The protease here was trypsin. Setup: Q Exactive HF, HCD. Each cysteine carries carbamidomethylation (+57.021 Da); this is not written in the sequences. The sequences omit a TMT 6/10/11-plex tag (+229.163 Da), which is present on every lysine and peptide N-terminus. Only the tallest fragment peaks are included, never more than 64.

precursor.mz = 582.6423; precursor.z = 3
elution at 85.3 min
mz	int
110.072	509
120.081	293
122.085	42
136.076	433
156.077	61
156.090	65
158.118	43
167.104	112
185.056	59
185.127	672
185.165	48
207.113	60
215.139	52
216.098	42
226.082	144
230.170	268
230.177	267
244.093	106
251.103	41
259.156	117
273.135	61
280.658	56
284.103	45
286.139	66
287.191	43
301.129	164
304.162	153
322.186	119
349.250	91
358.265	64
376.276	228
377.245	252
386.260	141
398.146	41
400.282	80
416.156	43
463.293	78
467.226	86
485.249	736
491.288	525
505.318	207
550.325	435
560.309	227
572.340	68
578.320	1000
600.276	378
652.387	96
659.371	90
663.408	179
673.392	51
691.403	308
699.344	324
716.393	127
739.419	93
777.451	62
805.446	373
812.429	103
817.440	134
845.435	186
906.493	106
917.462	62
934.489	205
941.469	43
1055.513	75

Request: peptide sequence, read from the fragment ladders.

From precursor m/z 582.6423 and charge 3+, the neutral mass comes to 1744.905 Da.

y ions, from the C-terminus, starting at water plus a proton (19.018):
y? 485.249: +466.231 = an unresolved gap
y? 600.276: +115.027 = D
y? 699.344: +99.068 = V
y? 812.429: +113.085 = L/I
y? 941.469: +129.040 = E
y? 1055.513: +114.044 = N
From: last y ion; to: whole peptide (MH+); difference: 690.40 = an unresolved gap

b-ion series, N-terminus onward, starting at 1.007 (a proton):
b1 377.245: +376.238 = F with the terminal +229.16
b2 491.288: +114.043 = N
b3 578.320: +87.032 = S
b4 691.403: +113.083 = L/I
b5 805.446: +114.043 = N
b6 934.489: +129.043 = E

Together the steps give FNSLNELVD<466.231>, with each open stretch written as its mass. Any L could be I.

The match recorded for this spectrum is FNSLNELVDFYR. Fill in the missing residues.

FYR accounts for the 466.231 gap (calc. 466.233).
The whole peptide comes to 1744.899 Da, against 1744.905 measured.

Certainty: very high
Peak assignments: 120.081: immonium F | 136.076: immonium Y | 216.098: int NE-CO | 226.082: int NE-H2O | 230.170: intact tag | 244.093: int NE | 349.250: a1 | 377.245: b1 | 463.293: a2 | 485.249: y3 | 491.288: b2 | 550.325: a3 | 560.309: b3-H2O | 578.320: b3 | 600.276: y4 | 663.408: a4 | 673.392: b4-H2O | 691.403: b4 | 699.344: y5 | 777.451: a5 | 805.446: b5 | 812.429: y6 | 906.493: a6 | 917.462: b6-NH3 | 934.489: b6 | 941.469: y7 | 1055.513: y8